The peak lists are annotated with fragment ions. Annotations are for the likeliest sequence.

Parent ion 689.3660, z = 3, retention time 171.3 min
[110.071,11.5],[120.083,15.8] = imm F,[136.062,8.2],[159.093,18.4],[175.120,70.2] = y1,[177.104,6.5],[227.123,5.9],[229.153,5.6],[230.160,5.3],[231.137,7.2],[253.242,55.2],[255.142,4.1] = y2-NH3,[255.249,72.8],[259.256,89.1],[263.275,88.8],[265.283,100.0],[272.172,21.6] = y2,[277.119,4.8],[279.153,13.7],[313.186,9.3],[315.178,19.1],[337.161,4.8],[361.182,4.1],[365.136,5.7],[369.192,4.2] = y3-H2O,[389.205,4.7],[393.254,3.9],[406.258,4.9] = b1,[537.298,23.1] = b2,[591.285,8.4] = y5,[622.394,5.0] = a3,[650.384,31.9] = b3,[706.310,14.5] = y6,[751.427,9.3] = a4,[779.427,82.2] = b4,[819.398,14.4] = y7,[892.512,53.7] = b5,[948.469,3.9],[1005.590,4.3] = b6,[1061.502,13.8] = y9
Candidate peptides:
  (tmtpro)-TMLELINQLDGFDPR (0.99)
Molecular formula: C85[13C]7H149N21[15N]2O28S
Calculated mass: 2065.0839 Da
Intensity explained: 41%
Bonds covered: 11 of 14
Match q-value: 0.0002
Precursor neutral mass: 2065.076 Da

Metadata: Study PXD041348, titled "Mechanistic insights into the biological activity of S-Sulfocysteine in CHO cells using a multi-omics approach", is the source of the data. The biological source of the sample is Cricetulus griseus. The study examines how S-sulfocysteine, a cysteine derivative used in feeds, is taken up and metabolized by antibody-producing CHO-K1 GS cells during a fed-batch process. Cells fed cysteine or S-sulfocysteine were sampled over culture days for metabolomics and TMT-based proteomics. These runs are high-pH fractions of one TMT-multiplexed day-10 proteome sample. The proteins had been digested by trypsin. Which instrument? timsTOF Pro.